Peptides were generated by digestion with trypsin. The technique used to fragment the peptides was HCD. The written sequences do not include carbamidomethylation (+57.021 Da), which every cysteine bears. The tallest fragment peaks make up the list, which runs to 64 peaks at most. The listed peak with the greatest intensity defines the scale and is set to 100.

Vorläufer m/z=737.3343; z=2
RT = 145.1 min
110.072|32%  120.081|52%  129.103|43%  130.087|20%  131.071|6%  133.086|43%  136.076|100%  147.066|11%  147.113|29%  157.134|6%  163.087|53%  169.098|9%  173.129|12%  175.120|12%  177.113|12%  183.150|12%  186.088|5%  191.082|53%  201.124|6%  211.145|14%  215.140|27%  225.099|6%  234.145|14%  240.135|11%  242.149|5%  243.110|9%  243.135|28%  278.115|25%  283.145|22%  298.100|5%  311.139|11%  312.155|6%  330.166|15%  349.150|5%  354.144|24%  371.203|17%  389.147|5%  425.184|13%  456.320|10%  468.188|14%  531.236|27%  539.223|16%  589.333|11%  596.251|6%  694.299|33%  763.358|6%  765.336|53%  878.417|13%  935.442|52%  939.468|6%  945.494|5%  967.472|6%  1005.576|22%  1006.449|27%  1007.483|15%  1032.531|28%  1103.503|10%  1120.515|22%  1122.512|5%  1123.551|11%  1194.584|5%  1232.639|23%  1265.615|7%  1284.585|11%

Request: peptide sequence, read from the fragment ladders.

The neutral mass of the precursor (m/z 737.3343, 2+) is 1472.654 Da.

y series, reading in from the C-terminus, initial value water plus a proton (19.018):
y1 147.113: +128.095 = K
y2 234.145: +87.032 = S
y3 371.203: +137.058 = H
y4 531.236: +160.033 = C(+57.02)
y5 694.299: +163.063 = Y
y6 765.336: +71.037 = A
y7 878.417: +113.081 = L/I
y8 935.442: +57.025 = G
y10 1120.515: +185.073 = perhaps A + N, or G + Q (order unknown)
Gap between the last y ion and the whole peptide (MH+): 353.15 = an unread stretch

b ladder as read from the N-terminus, with a proton (1.007) as the base:
b1 191.082: +190.075 = F with the terminal +43.01
b2 354.144: +163.062 = Y
b3 468.188: +114.044 = N
b4 539.223: +71.035 = A
b5 596.251: +57.028 = G

Matched peptide: (carb)-FYNAGLAYCHSK. Calculated mass: 1472.651 Da. The steps do not tell L from I, so the letters chosen there are not shown by the ladders.

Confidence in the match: 99%
What each peak is: immonium H 110.072, immonium F 120.081, y(1)-H2O+ 129.103, y(1)-NH3+ 130.087, immonium Y 136.076, y(1)+ 147.113, a(1)+ 163.087, NA internal 186.088, b(1)+ 191.082, HS internal 225.099, y(2)+ 234.145, AGL internal 242.149, NAG internal 243.110, YN internal 278.115, CH internal 298.100, YNA internal 349.150, b(2)+ 354.144, y(3)+ 371.203, b(3)+ 468.188, y(4)+ 531.236, b(4)+ 539.223, b(5)+ 596.251, y(5)+ 694.299, y(6)+ 765.336, y(7)+ 878.417, y(8)+ 935.442, y(10)-NH3+ 1103.503, y(10)+ 1120.515